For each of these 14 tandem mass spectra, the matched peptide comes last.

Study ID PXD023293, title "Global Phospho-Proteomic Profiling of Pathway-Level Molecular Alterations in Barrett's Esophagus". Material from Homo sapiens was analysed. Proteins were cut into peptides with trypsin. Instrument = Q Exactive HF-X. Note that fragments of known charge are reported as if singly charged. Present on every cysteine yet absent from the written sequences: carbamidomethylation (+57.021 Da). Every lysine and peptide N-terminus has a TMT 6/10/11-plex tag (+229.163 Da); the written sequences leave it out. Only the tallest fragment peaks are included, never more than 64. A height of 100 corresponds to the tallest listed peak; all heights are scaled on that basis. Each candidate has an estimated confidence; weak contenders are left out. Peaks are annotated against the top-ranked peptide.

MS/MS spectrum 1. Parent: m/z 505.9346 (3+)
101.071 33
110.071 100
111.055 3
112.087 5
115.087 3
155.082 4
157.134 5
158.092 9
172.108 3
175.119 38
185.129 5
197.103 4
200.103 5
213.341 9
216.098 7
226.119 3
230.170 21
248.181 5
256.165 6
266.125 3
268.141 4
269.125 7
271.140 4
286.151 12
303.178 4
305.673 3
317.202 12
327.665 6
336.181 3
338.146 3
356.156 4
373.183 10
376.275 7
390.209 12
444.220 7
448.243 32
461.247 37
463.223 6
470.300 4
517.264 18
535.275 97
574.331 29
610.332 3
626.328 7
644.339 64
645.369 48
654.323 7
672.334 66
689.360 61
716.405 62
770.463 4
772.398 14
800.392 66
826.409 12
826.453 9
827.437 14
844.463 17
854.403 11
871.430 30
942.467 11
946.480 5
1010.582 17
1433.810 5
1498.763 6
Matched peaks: imm Q = 101.071, imm H = 110.071, imm R-NH3 = 112.087, internal AI-CO = 157.134, y1-NH3 = 158.092, internal QA-CO = 172.108, y1 = 175.119, internal AI = 185.129, internal QA = 200.103, internal SQ = 216.098, whole tag = 230.170, internal AAI = 256.165, internal HQ = 266.125, internal QAA = 271.140, y2-NH3 = 286.151, y2 = 303.178, b1 = 317.202, b4-H2O++ = 327.665, y3-NH3 = 373.183, y3 = 390.209, y4-NH3 = 444.220, b2 = 448.243, y4 = 461.247, b7-NH3++ = 463.223, b3-H2O = 517.264, b3 = 535.275, y5 = 574.331, a4 = 644.339, y6 = 645.369, b4-H2O = 654.323, b4 = 672.334, y7 = 716.405, a5 = 772.398, b5 = 800.392, y8-H2O = 826.453, y8-NH3 = 827.437, y8 = 844.463, b6-NH3 = 854.403, b6 = 871.430, b7 = 942.467
Matches:
- SMSHQAAIASQR (prob. 0.99)

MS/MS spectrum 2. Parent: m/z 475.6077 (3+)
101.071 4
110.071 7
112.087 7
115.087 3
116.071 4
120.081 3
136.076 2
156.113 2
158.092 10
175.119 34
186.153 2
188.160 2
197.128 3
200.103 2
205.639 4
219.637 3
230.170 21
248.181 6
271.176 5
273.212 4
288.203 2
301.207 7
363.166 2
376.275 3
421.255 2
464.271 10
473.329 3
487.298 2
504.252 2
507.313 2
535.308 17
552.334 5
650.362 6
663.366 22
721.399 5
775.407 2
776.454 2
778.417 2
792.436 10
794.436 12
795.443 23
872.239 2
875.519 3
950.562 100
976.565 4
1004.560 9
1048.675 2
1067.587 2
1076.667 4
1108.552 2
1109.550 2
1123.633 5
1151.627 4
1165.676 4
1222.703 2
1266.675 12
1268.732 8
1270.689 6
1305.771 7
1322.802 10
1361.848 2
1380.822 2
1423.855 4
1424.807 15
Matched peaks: imm Q = 101.071, imm R-NH3 = 112.087, imm F = 120.081, y1-NH3 = 158.092, y1 = 175.119, whole tag = 230.170, y3 = 421.255, b3 = 875.519, a4 = 976.565, b4 = 1004.560, y6 = 1067.587, a5 = 1123.633, b5 = 1151.627, precursor = 1424.807
Matches:
- QKCEFVR (prob. 0.90)

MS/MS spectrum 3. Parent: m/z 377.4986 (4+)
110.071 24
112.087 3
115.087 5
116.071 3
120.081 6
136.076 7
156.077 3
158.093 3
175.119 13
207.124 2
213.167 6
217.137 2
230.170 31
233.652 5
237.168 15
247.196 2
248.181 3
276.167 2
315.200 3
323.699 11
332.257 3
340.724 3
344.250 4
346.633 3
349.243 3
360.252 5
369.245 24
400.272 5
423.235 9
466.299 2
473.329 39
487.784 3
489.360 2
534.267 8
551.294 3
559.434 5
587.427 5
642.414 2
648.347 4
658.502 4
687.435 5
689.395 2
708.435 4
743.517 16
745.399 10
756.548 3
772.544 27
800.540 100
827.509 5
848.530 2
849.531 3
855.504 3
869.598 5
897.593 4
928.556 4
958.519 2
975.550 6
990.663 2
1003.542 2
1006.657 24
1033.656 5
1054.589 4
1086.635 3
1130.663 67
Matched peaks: imm H = 110.071, whole tag = 230.170, y2++ = 237.168, y2 = 473.329, a1 = 559.434, b1 = 587.427, a2 = 658.502, b3 = 743.517, a4 = 772.544, b4 = 800.540, a5 = 869.598, b5 = 897.593
Matches:
- KVGGPHPK (prob. 0.95)

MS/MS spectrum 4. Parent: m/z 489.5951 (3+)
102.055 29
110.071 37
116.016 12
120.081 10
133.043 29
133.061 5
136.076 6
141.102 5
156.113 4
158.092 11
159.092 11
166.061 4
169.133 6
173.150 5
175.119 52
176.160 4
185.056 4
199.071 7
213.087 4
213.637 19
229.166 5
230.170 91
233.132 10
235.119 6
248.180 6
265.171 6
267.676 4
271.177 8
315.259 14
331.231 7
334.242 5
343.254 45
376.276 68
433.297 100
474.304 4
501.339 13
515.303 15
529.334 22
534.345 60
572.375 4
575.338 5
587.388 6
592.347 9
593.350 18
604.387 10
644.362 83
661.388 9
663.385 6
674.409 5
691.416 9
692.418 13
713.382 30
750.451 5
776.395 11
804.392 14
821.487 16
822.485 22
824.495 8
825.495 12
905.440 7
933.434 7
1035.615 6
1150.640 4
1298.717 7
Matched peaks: imm E = 102.055, imm C(cam) = 133.043, imm W = 159.092, whole tag = 230.170, y3++ = 267.676, a1 = 315.259, b1 = 343.254, y1 = 376.276, y2 = 433.297, a2 = 501.339, b2 = 529.334, y3 = 534.345, b3 = 644.362, y4 = 663.385, a4 = 776.395, b4 = 804.392, a5 = 905.440, b5 = 933.434
Matches:
- LWDCETGK (prob. 0.99)

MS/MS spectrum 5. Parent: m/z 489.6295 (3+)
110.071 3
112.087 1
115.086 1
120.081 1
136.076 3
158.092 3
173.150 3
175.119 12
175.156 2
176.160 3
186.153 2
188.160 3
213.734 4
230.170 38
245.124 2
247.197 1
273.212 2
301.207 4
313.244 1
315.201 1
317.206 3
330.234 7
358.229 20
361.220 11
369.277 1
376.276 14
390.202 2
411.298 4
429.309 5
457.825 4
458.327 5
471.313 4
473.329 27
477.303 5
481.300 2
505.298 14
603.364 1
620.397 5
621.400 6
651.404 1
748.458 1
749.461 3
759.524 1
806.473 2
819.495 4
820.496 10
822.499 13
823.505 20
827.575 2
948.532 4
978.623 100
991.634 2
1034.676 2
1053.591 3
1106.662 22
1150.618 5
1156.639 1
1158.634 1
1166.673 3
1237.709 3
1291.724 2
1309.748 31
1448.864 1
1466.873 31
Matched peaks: imm R-NH3 = 112.087, imm Y = 136.076, y1-NH3 = 158.092, y1 = 175.119, whole tag = 230.170, y2-NH3 = 245.124, a1 = 273.212, b1 = 301.207, y3 = 361.220, b3 = 471.313, b7++ = 603.364, b5 = 991.634, y7 = 1053.591, b6 = 1106.662, y8 = 1166.673, precursor = 1466.873
Matches:
- ALGYKDVSR (prob. 0.90)

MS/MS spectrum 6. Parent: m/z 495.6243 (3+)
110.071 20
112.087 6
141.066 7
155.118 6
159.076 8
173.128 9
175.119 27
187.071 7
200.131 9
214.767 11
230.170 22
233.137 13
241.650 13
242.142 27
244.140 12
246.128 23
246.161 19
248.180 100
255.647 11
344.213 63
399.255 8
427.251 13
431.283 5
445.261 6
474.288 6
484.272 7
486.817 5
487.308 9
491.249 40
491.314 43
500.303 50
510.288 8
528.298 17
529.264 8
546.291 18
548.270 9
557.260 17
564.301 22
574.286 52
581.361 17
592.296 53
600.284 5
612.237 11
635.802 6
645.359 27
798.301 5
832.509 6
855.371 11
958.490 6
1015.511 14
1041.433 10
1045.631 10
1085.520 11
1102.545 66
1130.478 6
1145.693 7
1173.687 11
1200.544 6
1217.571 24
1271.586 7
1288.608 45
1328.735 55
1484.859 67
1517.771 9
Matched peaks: imm H = 110.071, imm R-NH3 = 112.087, y1 = 175.119, whole tag = 230.170, b5 = 1045.631, a6 = 1145.693, b6 = 1173.687, precursor = 1484.859
Matches:
- EKVTEQHR (prob. 0.90)

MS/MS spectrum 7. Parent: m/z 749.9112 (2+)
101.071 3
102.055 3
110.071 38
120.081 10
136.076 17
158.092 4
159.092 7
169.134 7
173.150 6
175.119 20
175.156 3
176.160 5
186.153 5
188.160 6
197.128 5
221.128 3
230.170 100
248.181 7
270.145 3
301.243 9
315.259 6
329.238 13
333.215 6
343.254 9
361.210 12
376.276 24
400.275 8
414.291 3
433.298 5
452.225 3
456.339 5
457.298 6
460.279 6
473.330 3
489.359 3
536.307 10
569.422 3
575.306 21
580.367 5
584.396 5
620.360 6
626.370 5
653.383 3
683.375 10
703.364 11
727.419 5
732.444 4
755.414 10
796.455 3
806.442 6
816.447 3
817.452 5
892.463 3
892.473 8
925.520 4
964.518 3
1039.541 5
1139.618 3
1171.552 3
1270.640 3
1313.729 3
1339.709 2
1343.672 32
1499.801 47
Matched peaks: imm Q = 101.071, imm F = 120.081, whole tag = 230.170, a1 = 333.215, b1 = 361.210, y1 = 376.276, b2 = 460.279, y2 = 536.307, b3 = 575.306, y3 = 683.375, b4 = 703.364, y4 = 796.455, b5 = 816.447, y6 = 1039.541
Matches:
- MVDQLFCK (prob. 0.99)

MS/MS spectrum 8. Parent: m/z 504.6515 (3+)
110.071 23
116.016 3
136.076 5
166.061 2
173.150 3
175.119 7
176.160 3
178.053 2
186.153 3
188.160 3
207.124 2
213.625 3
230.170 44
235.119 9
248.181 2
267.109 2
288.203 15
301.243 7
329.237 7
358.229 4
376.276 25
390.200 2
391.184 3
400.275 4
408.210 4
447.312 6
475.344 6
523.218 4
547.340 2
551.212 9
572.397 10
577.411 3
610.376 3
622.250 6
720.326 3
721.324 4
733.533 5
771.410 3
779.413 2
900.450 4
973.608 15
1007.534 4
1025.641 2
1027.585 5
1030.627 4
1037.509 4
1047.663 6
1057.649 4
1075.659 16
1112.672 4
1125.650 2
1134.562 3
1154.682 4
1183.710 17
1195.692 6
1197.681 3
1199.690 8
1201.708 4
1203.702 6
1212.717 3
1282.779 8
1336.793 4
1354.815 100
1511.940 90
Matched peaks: imm Y = 136.076, whole tag = 230.170, a1 = 301.243, b1 = 329.237, y1 = 376.276, b2 = 400.275, y2 = 733.533, b5 = 779.413, y4 = 1025.641, y5 = 1112.672, y6 = 1183.710, precursor = 1511.940
Matches:
- VASYEKK (prob. 0.90)

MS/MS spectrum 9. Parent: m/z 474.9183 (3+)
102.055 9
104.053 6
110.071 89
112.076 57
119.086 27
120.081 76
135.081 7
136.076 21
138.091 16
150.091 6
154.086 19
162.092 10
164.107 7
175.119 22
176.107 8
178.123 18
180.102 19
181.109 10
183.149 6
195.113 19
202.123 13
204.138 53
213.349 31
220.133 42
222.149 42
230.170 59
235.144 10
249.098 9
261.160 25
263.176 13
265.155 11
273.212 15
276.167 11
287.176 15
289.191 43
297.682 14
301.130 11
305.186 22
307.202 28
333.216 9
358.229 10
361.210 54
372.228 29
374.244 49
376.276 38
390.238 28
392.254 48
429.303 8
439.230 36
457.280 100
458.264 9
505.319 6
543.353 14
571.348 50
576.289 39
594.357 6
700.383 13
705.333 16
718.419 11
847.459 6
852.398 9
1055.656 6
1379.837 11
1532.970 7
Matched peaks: imm E = 102.055, imm M = 104.053, imm H = 110.071, imm F = 120.081, imm Y = 136.076, y1 = 175.119, whole tag = 230.170, y2 = 276.167, a1 = 333.216, b1 = 361.210, y3 = 439.230, b2 = 458.264, a3 = 543.353, b3 = 571.348, y4 = 576.289, y5 = 705.333, b4 = 718.419, b5 = 847.459, y6 = 852.398
Matches:
- MPLFEHYTR (prob. 0.99)

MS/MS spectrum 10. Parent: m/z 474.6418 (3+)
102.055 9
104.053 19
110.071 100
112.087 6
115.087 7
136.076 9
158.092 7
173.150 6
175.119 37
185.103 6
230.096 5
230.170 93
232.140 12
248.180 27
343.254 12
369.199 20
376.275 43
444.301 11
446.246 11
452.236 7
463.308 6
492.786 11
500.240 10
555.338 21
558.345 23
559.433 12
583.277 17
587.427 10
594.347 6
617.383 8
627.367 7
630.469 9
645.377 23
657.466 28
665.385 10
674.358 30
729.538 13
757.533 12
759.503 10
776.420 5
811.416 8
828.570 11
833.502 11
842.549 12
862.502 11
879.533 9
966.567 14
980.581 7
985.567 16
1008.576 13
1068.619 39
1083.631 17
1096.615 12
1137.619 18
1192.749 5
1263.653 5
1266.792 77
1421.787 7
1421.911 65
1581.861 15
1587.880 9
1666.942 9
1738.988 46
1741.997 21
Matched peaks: imm M = 104.053, whole tag = 230.170, y1 = 376.275, y2 = 463.308, a1 = 559.433, b1 = 587.427, y3 = 594.347, a2 = 630.469, y4 = 665.385, a3 = 729.538, b3 = 757.533, b4 = 828.570, precursor = 1421.911
Matches:
- KAVAMSK (prob. 0.90)

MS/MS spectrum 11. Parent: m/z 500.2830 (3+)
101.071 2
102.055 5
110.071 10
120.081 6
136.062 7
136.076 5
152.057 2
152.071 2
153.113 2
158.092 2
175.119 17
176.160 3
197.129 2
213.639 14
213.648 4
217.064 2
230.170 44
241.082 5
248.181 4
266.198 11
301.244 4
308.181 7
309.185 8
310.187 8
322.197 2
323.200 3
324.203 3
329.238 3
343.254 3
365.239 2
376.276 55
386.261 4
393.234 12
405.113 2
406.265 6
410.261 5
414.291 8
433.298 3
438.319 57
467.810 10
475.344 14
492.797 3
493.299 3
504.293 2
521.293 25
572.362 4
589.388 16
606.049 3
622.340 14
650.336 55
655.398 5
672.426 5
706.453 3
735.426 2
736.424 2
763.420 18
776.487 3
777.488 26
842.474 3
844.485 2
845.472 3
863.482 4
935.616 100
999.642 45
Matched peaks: imm Q = 101.071, imm E = 102.055, imm Y = 136.076, whole tag = 230.170, a1 = 365.239, y1 = 376.276, b1 = 393.234, y2 = 475.344, a2 = 493.299, b2 = 521.293, y3-NH3 = 572.362, y3 = 589.388, a3 = 622.340, b3 = 650.336, y4-CH4SO = 672.426, a4 = 735.426, y4 = 736.424, b4 = 763.420
Matches:
- YQELM[+15.9949]NVK (prob. 0.99)

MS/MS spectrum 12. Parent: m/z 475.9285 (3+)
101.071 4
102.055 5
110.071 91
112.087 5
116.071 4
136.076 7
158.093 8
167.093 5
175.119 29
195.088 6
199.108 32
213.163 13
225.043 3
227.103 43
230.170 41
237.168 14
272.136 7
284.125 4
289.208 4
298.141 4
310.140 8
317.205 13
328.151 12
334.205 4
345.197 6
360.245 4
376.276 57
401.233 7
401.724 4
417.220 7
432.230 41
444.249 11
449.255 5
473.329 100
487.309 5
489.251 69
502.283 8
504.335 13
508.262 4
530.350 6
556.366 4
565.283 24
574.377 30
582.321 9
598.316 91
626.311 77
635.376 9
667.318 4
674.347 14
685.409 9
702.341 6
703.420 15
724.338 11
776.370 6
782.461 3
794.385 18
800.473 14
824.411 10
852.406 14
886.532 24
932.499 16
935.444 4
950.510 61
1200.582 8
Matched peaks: imm E = 102.055, imm H = 110.071, internal GH-CO = 167.093, internal GH = 195.088, internal TP = 199.108, internal PE = 227.103, whole tag = 230.170, y2++ = 237.168, a1 = 289.208, internal PET-H2O = 310.140, b1 = 317.205, internal PET = 328.151, y1 = 376.276, b2 = 432.230, y2 = 473.329, b3 = 489.251, y3-H2O = 556.366, y3 = 574.377, a4 = 598.316, b4 = 626.311, y4-H2O = 685.409, y4 = 703.420, y5-H2O = 782.461, y5 = 800.473, a6 = 824.411, b6 = 852.406, b7-H2O = 935.444
Matches:
- SDGHPETPK (prob. 0.99)

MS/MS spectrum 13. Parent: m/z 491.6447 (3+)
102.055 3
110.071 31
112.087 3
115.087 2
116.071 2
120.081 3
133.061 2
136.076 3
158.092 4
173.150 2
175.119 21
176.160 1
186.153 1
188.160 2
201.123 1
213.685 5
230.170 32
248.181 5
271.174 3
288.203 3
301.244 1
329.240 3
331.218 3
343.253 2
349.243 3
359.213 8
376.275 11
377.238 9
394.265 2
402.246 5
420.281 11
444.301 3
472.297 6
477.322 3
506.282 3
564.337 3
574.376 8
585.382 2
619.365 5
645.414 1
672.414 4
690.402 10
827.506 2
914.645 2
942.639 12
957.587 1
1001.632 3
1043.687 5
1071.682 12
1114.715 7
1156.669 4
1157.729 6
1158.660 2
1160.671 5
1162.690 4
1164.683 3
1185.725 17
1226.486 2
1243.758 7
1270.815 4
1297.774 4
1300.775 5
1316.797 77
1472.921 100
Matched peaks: imm E = 102.055, imm R-NH3 = 112.087, y1-NH3 = 158.092, y1 = 175.119, whole tag = 230.170, y2-NH3 = 271.174, y2 = 288.203, a1 = 331.218, b1 = 359.213, y3 = 402.246, a2 = 444.301, b2 = 472.297, b3 = 585.382, a4 = 914.645, b4 = 942.639, y6 = 1001.632, a5 = 1043.687, b5 = 1071.682, y7 = 1114.715, a6 = 1157.729, b6 = 1185.725, precursor = 1472.921
Matches:
- EILKENLR (prob. 0.99)

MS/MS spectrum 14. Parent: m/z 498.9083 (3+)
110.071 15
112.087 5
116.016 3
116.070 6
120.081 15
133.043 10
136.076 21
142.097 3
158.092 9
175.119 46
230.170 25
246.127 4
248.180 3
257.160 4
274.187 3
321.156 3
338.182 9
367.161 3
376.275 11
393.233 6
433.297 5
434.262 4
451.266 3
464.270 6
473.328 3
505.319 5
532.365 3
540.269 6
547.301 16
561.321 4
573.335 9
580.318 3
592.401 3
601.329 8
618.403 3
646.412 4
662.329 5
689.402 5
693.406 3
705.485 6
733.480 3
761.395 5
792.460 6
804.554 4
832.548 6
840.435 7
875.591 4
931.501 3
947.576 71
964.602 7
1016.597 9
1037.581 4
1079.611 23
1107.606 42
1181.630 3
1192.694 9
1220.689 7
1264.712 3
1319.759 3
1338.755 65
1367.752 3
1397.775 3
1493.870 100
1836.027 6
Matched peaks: imm R-NH3 = 112.087, imm C(cam) = 133.043, imm Y = 136.076, y1-NH3 = 158.092, y1 = 175.119, whole tag = 230.170, y2-NH3 = 321.156, y2 = 338.182, b1 = 393.233, y3 = 451.266, b2 = 540.269
Matches:
- YM[+15.9949]ACCLLYR (prob. 0.90)